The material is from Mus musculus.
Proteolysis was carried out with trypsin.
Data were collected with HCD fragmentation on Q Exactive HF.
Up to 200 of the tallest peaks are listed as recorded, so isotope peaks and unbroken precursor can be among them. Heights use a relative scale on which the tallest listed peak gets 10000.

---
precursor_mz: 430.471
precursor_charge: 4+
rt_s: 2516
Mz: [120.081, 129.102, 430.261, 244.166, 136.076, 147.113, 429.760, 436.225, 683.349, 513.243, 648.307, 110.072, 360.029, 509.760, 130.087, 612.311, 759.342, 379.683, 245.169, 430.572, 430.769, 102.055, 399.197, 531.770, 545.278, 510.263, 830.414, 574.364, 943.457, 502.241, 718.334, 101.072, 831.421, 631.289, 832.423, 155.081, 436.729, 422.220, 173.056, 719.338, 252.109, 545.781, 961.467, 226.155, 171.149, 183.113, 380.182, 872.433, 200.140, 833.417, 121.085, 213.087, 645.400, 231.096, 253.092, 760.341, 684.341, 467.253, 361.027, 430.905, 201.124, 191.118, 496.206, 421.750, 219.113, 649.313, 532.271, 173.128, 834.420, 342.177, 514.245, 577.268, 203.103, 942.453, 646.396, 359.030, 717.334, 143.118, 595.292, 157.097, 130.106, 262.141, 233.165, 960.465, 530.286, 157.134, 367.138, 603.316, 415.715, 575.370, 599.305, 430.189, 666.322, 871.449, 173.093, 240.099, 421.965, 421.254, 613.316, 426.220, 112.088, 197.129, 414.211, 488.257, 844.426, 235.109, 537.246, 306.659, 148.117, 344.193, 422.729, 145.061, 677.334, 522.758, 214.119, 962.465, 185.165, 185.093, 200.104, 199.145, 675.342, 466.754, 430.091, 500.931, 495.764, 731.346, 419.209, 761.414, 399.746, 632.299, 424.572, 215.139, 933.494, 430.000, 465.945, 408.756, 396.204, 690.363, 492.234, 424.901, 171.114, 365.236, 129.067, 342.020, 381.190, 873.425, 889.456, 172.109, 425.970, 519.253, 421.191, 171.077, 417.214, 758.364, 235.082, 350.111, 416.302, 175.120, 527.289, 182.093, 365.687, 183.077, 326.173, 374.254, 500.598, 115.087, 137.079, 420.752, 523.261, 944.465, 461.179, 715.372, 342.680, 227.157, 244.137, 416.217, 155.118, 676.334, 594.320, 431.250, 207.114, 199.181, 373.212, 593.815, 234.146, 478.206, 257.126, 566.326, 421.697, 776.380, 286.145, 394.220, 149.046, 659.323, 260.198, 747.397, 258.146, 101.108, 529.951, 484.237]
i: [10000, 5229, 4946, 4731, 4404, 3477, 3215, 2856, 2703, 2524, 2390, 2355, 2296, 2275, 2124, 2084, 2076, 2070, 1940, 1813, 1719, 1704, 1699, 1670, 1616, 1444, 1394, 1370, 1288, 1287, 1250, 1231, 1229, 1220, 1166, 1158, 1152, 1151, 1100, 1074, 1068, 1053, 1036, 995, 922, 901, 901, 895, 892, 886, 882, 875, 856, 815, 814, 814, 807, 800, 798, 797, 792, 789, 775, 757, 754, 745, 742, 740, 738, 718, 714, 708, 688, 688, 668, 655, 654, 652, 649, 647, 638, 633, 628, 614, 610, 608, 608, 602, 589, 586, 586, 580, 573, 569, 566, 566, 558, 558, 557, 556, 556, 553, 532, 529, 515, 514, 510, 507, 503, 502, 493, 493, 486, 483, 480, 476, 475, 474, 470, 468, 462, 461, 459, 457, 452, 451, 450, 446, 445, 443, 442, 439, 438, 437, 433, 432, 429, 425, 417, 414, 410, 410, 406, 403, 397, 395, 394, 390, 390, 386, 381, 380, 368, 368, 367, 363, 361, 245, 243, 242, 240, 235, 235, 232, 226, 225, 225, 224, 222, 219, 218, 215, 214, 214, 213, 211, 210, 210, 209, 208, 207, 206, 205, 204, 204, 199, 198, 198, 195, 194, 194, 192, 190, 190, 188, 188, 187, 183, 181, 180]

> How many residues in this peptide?
Residue count: 14.

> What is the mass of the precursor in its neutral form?
By the relation M = (m/z − 1.00728) × 4, M is 1717.855 Da.

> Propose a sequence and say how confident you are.
QAYREQLFAVNHDK (99%)

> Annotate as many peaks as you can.
147.113 y1+ +K, 262.141 y2+ +D, 399.197 y3+ +H, 513.243 y4+ +N, 257.126 y4++, 612.311 y5+ +V, 306.659 y5++, 683.349 y6+ +A, 342.177 y6++, 830.414 y7+ +F, 415.715 y7++, 200.104 b2+ +QA, 648.307 b5+ +YRE, 776.380 b6+ +Q, 889.456 b7+ +L, 129.102 y1-H2O+, 130.087 y1-NH3+, 381.190 y3-H2O+, 595.292 y5-NH3+, 666.322 y6-NH3+, 182.093 b2-H2O+, 183.077 b2-NH3+, 502.241 b4-NH3+, 631.289 b5-NH3+, 758.364 b6-H2O+, 759.342 b6-NH3+, 379.683 b6-H2O++, 871.449 b7-H2O+, 872.433 b7-NH3+, 436.225 b7-H2O++, 509.760 b8-H2O++, 545.278 b9-H2O++, 101.072 a1+, 172.109 a2+, 425.970 parent-H2O++++, 426.220 parent-NH3++++, 143.118 int. AV-CO, 171.114 int. AV, 191.118 int. FA-CO, 207.114 int. AY-CO, 214.119 int. VN, 219.113 int. FA, 235.109 int. AY, 252.109 int. NH, 253.092 int. HD, 367.138 int. NHD, 414.211 int. REQ, 101.108 imm. K, 102.055 imm. E, 110.072 imm. H, 112.088 imm. R-NH3, 120.081 imm. F, 136.076 imm. Y, 121.085 imm. F iso1, 130.106 y1-H2O+ iso1, 137.079 imm. Y iso1, 148.117 y1+ iso1, 342.680 y6++ iso1, 380.182 b6-H2O++ iso1, 416.217 y7++ iso1, 436.729 b7-H2O++ iso1, 510.263 b8-H2O++ iso1, 514.245 y4+ iso1, 545.781 b9-H2O++ iso1, 613.316 y5+ iso1, 649.313 b5+ iso1, 760.341 b6-NH3+ iso1, 831.421 y7+ iso1, 832.423 y7+ iso2

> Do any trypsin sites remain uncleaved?
Missed after R4; count 1.

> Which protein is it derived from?
Presequence protease, mitochondrial (Pitrm1, Q8K411), residues 986 to 999.